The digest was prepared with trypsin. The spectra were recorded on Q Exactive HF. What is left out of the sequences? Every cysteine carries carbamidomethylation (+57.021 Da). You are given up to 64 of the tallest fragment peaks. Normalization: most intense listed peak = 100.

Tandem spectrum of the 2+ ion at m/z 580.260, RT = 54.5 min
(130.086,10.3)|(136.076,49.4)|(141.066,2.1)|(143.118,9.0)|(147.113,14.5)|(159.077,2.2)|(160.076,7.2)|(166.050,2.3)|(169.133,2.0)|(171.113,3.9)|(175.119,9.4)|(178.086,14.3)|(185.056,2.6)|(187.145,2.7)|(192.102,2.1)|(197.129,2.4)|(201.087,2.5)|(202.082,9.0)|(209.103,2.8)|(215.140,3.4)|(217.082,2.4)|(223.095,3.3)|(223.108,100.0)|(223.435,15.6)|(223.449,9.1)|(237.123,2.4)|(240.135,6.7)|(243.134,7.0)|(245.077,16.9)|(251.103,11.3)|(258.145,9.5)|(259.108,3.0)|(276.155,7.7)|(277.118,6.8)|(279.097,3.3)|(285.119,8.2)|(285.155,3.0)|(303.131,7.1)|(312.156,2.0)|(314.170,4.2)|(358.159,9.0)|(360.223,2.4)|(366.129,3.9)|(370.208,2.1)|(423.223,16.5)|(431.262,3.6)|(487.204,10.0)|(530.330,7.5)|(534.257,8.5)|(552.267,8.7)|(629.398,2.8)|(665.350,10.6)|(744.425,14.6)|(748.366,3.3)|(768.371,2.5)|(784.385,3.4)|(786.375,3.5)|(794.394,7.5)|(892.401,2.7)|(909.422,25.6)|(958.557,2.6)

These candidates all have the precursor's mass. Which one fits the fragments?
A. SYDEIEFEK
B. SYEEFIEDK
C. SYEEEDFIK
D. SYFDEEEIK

The answer is A.

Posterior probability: 99%
Fragment ions: {"130.086": "y1-NH3", "136.076": "Y immonium", "147.113": "y1", "215.140": "int(EI-CO)", "217.082": "int(DE-CO)", "223.108": "a2", "243.134": "int(EI)", "245.077": "int(DE)", "251.103": "b2", "258.145": "y2-H2O", "259.108": "int(EF-H2O)", "276.155": "y2", "277.118": "int(EF)", "279.097": "int(YD)", "358.159": "int(DEI)", "366.129": "b3", "423.223": "y3", "487.204": "int(DEIE)", "534.257": "y4-H2O", "552.267": "y4", "665.350": "y5", "794.394": "y6", "892.401": "y7-NH3", "909.422": "y7"}